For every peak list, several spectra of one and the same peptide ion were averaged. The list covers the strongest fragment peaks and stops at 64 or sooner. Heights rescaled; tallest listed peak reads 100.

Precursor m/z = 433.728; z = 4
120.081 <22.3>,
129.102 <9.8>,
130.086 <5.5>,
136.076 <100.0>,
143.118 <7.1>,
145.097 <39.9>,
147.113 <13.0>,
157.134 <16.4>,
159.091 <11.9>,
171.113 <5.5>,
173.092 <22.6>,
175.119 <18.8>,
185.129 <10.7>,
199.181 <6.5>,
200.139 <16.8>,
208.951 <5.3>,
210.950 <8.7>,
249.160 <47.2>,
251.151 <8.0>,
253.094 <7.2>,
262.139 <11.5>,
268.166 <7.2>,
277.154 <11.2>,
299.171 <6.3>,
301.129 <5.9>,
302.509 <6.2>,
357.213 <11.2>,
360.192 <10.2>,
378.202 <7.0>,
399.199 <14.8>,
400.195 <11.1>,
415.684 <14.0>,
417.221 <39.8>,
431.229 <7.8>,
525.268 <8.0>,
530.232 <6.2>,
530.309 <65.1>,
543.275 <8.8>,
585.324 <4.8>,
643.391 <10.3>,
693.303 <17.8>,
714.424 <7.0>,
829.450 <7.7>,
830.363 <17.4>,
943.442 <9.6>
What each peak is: y1-H2O = 129.102, y1-NH3 = 130.086, imm Y = 136.076, int. TA-CO = 145.097, y1 = 147.113, int. AL-CO = 157.134, int. TA = 173.092, int. AL = 185.129, a2 = 249.160, int. IH = 251.151, int. HD = 253.094, y2 = 262.139, b2 = 277.154, int. ALN = 299.171, int. HY = 301.129, b3-H2O = 360.192, b3 = 378.202, y3 = 399.199, y6²⁺ = 415.684, b4-H2O = 431.229, y4 = 530.232, y5 = 693.303, y6 = 830.363, y7 = 943.442
Candidates:
1. YITALNIIHYMHDK | high
Mods: none; Backbone bonds with an ion: 9 of 13; From protein: Formate acetyltransferase 1 (pflB, P09373); Location: 491-504; Species: Escherichia coli; Order not fixed by the main ion series: Y1-I2, A4-I7

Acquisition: The sample was taken from Escherichia coli. The fragments were produced by HCD.